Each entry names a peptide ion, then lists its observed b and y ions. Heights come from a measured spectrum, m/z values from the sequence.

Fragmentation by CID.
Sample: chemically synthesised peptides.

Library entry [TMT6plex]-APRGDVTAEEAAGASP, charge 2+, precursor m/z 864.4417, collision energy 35
563.806 [0.040] b9(2+)
628.328 [0.110] b10(2+)
663.846 [0.140] b11(2+)
699.365 [0.220] b12(2+)
726.410 [0.060] b5
727.875 [0.400] b13(2+)
763.394 [0.750] b14(2+)
806.910 [1.000] b15(2+)
825.478 [0.010] b6
997.563 [0.010] b8
1126.605 [0.030] b9
1255.648 [0.020] b10
1326.685 [0.030] b11
1397.722 [0.020] b12
1427.676 [0.020] y15
1525.781 [0.030] b14

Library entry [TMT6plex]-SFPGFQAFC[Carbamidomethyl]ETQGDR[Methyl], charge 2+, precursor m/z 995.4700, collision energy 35
317.202 [0.140] b1
361.183 [0.020] y3
464.271 [0.390] b2
489.242 [0.020] y4
513.719 [0.010] y8(2+)
590.289 [0.160] y5
618.345 [0.070] b4
686.801 [0.020] y11(2+)
719.332 [0.060] y6
763.838 [0.150] y13(2+)
765.413 [0.160] b5
837.372 [0.200] y14(2+)
879.362 [0.160] y7
893.472 [0.230] b6
964.509 [0.720] b7
1026.431 [0.200] y8
1097.468 [0.260] y9
1111.577 [0.220] b8
1225.527 [0.170] y10
1271.608 [0.070] b9
1372.595 [0.080] y11
1400.651 [0.180] b10
1429.616 [0.110] y12
1501.698 [0.040] b11
1526.669 [1.000] y13
1629.757 [0.040] b12
1673.738 [0.130] y14
1686.778 [0.020] b13
1801.805 [0.290] b14

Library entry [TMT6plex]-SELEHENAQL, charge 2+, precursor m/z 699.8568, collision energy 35
260.160 [0.010] y2
413.219 [0.040] b5(2+)
446.245 [0.020] b2
477.740 [0.090] b6(2+)
534.762 [0.320] b7(2+)
559.329 [0.020] b3
570.280 [0.490] b8(2+)
634.309 [1.000] b9(2+)
688.371 [0.070] b4
711.342 [0.020] y6
825.430 [0.090] b5
953.469 [0.010] y8
954.473 [0.090] b6
1068.516 [0.020] b7
1139.553 [0.060] b8

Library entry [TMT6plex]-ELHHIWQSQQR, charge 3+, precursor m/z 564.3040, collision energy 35
175.119 [0.020] y1
303.178 [0.020] y2
305.182 [0.020] b3(2+)
373.711 [1.000] b4(2+)
416.707 [0.290] y6(2+)
430.253 [0.530] b5(2+)
431.236 [0.040] y3
472.297 [0.060] b2
473.249 [0.060] y7(2+)
518.268 [0.130] y4
523.293 [0.110] b6(2+)
541.778 [0.460] y8(2+)
587.322 [0.090] b7(2+)
609.356 [0.630] b3
610.308 [0.180] y9(2+)
630.838 [0.020] b8(2+)
646.327 [0.200] y5
666.850 [0.040] y10(2+)
694.867 [0.020] b9(2+)
746.415 [0.110] b4
758.897 [0.070] b10(2+)
832.406 [0.770] y6
859.499 [0.030] b5
945.490 [0.200] y7
1082.549 [0.010] y8